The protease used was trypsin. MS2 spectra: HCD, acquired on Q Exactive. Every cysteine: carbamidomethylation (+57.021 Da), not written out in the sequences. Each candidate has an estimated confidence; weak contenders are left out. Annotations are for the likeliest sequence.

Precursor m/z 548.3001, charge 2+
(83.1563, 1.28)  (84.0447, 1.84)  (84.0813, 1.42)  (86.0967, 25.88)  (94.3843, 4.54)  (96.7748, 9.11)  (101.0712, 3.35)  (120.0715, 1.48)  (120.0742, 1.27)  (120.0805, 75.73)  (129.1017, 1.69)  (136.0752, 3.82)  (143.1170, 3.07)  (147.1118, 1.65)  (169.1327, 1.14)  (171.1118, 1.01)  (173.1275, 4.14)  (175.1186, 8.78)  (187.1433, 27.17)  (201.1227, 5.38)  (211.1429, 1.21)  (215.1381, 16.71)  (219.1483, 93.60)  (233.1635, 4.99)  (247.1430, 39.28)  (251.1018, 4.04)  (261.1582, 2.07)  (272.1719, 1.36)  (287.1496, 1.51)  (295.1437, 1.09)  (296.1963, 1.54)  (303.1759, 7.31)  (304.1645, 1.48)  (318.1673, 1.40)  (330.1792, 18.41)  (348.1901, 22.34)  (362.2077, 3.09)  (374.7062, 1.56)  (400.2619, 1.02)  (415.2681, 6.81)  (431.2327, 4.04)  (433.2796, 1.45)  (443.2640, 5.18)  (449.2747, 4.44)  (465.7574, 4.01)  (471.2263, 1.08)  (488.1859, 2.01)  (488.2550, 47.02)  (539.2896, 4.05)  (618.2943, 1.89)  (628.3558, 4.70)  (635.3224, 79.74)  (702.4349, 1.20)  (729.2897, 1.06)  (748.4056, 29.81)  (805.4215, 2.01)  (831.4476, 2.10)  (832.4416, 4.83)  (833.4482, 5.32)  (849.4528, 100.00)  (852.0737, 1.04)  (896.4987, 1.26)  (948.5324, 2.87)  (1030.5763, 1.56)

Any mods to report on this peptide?
No modifications to list.

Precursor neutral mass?
The neutral mass is 1094.586 Da, from (m/z − 1.00728) × 2.

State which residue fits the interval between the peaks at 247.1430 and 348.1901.
The interval measures 101.0471 and matches threonine (T), residue mass 101.0477.

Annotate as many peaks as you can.
175.1186 y1; 303.1759 y3; 431.2327 y4; 488.2550 y5; 635.3224 y6; 318.1673 y6^2; 748.4056 y7; 374.7062 y7^2; 849.4528 y8; 247.1430 b2; 348.1901 b3; 471.2263 y5-NH3; 618.2943 y6-NH3; 831.4476 y8-H2O; 465.7574 y9-H2O^2; 330.1792 b3-H2O; 443.2640 b4-H2O; 219.1483 a2; 539.2896 parent-H2O^2; 173.1275 int(VT-CO); 187.1433 int(TL-CO); 201.1227 int(VT); 215.1381 int(TL); 233.1635 int(LF-CO); 261.1582 int(LF); 362.2077 int(TLF); 84.0447 imm(Q-NH3); 86.0967 imm(L/I); 101.0712 imm(Q); 120.0805 imm(F)

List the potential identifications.
FVTLFGQGAR [near certain]

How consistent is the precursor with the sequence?
The calculated m/z equals 548.3009; accordingly, the error equals -1.5 ppm.

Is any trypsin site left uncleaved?
No, none.

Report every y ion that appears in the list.
y1, y3, y4, y5, y6, y7 and y8.

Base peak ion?
At m/z 849.4528 the ion is y8, which denotes the last 8 residues (TLFGQGAR), charge 1+.